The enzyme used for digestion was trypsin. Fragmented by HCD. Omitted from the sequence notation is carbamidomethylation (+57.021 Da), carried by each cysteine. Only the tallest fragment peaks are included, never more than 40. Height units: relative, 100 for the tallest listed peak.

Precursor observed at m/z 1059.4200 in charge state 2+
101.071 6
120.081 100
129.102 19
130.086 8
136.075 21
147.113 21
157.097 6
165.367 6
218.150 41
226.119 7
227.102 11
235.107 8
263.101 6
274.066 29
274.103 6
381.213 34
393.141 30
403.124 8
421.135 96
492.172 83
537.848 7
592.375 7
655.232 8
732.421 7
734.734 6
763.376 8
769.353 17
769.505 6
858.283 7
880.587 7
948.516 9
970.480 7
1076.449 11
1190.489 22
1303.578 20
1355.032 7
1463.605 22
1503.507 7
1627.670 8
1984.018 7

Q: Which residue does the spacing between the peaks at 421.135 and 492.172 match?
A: Spacing 71.037 -> alanine (A), residue mass 71.037.

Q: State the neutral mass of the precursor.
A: Subtract 1.00728 from the m/z and multiply the result by 2: 2116.825 Da.

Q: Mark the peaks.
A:
- 147.113: y1
- 218.150: y2
- 381.213: y3
- 769.353: y6
- 1076.449: y8
- 1190.489: y9
- 1303.578: y10
- 1463.605: y11
- 274.066: b2
- 421.135: b3
- 492.172: b4
- 655.232: b5
- 129.102: y1-H2O
- 130.086: y1-NH3
- 403.124: b3-H2O
- 393.141: a3
- 235.107: int AY
- 263.101: int DF
- 120.081: imm(F)
- 136.075: imm(Y)

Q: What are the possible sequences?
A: [+43.0058]-DDFAYCLNCFCDLYAK
Est. probability: 99%

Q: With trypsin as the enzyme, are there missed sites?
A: None.